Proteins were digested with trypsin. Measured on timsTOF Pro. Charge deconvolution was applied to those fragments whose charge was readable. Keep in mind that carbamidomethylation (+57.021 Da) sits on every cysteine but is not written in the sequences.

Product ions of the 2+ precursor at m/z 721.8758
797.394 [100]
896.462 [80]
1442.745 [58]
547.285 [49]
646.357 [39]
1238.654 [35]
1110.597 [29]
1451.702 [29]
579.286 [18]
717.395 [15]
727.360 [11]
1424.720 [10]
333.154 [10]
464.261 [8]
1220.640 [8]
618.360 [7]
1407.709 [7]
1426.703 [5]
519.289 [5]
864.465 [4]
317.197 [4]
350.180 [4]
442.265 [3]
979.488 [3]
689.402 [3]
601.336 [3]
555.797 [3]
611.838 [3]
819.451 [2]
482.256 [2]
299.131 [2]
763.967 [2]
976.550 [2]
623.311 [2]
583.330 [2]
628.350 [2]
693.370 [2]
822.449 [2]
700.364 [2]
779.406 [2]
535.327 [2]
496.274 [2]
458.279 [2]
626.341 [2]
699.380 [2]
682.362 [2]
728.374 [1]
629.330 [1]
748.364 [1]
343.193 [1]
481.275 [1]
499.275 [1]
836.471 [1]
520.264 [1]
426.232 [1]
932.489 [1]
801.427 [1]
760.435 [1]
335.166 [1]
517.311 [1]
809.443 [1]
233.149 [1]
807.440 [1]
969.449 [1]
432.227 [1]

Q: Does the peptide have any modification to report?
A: The answer is yes: hydroxyisobutyrylation on K4.

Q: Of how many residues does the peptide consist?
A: Its length is 12 residues.

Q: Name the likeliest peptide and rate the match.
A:
* GFQK(hib)VAFDFAAR, probability 0.90

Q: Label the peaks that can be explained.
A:
| m/z | ion |
|---|---|
| 797.394 | y7 |
| 896.462 | y8 |
| 1442.745 | p |
| 547.285 | b4 |
| 646.357 | b5 |
| 1238.654 | y10 |
| 1110.597 | y9 |
| 579.286 | y5 |
| 717.395 | b6 |
| 333.154 | b3 |
| 464.261 | y4 |
| 1220.640 | y10-H2O |
| 618.360 | a5 |
| 519.289 | a4 |
| 864.465 | b7 |
| 317.197 | y3 |
| 442.265 | internal-QK(hib)V |
| 979.488 | b8 |
| 689.402 | a6 |
| 555.797 | y9++ |
| 628.350 | b5-H2O |
| 693.370 | y11++ |
| 700.364 | b6-NH3 |
| 699.380 | b6-H2O |
| 629.330 | b5-NH3 |
| 836.471 | a7 |